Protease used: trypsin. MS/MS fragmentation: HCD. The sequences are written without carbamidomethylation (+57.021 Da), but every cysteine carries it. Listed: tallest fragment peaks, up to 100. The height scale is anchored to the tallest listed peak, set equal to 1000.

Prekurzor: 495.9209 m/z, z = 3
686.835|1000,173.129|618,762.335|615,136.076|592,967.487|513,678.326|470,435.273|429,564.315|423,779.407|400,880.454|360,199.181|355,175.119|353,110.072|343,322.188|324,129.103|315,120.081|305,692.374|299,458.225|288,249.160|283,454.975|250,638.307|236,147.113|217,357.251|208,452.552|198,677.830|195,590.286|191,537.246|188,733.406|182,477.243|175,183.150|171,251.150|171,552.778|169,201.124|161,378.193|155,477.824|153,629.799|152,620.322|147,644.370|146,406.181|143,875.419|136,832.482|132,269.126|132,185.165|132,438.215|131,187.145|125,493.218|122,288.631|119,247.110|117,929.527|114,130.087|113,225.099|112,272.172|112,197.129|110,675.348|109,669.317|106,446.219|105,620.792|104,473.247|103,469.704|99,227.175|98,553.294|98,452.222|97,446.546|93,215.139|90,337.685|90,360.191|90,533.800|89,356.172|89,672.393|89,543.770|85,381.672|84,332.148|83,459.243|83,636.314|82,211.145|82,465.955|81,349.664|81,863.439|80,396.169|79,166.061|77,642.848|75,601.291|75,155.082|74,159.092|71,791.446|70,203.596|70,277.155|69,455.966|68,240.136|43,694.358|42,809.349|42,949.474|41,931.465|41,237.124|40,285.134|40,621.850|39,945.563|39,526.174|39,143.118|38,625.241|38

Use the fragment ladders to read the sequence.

Charge 3+ and m/z 495.9209 put the neutral mass of the precursor at 1484.741 Da.

For the y series, read from the C-terminus and start from water plus a proton (19.018):
y1 175.119: +156.101 = R
y2 322.188: +147.069 = F
y3 435.273: +113.085 = L/I
y4 564.315: +129.042 = E
y5 692.374: +128.059 = Q
y6 779.407: +87.033 = S
y7 880.454: +101.047 = T
y8 967.487: +87.033 = S
Between the last y ion and the whole peptide (MH+): 518.26 = an open gap

The steps fix <gap 518.26>STSQELFR, where a mass stands for residues that they leave open. Mass does not tell L from I, so L stands for either.

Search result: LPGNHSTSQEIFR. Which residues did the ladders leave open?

LPGNH accounts for the 518.26 gap (calc. 518.260).
Its calculated mass is 1484.737 Da, and the precursor gives 1484.741.

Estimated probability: 99%
Labelled peaks:
110.072	imm. H
120.081	imm. F
175.119	y1
183.150	a2
211.145	b2
269.126	int(PGN)
322.188	y2
337.685	y5-18^2+
406.181	int(PGNH)
435.273	y3
458.225	y12^3+
493.218	int(PGNHS)
543.770	y9-18^2+
552.778	y9^2+
564.315	y4
601.291	y10-17^2+
629.799	y11-17^2+
638.307	y11^2+
675.348	y5-17
677.830	y12-18^2+
678.326	y12-17^2+
686.835	y12^2+
692.374	y5
779.407	y6
880.454	y7
949.474	y8-18
967.487	y8